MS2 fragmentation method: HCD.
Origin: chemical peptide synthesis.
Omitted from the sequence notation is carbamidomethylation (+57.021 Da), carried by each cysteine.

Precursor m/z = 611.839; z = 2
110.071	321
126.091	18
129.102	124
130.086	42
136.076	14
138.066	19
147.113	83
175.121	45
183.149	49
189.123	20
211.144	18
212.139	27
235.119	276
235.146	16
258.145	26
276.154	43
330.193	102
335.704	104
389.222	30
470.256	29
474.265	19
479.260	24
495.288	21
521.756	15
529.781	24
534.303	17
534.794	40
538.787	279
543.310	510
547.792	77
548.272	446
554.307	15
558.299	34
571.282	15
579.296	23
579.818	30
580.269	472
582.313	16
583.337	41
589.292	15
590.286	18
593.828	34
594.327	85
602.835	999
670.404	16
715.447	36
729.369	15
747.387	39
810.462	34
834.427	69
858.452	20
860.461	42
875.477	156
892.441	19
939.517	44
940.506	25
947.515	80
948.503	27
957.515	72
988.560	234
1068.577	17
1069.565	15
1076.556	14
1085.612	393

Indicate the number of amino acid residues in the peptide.
Its length is 10 residues.

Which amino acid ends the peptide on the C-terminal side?
Lysine, written K.

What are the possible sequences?
HPLCARLVEK
Reliability: near certain, 99%

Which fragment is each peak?
- y1+, 147.113
- y2+, 276.154
- y6+, 715.447
- y7+, 875.477
- y8+, 988.560
- y9+, 1085.612
- y9++, 543.310
- b2+, 235.119
- b8++, 474.265
- b9++, 538.787
- y1-H2O+, 129.102
- y1-NH3+, 130.086
- y2-H2O+, 258.145
- y7-NH3+, 858.452
- y9-NH3+, 1068.577
- y9-H2O++, 534.303
- y9-NH3++, 534.794
- b3-H2O+, 330.193
- b9-H2O++, 529.781
- precursor-H2O++, 602.835
- PL-CO internal, 183.149
- PL internal, 211.144
- immonium H, 110.071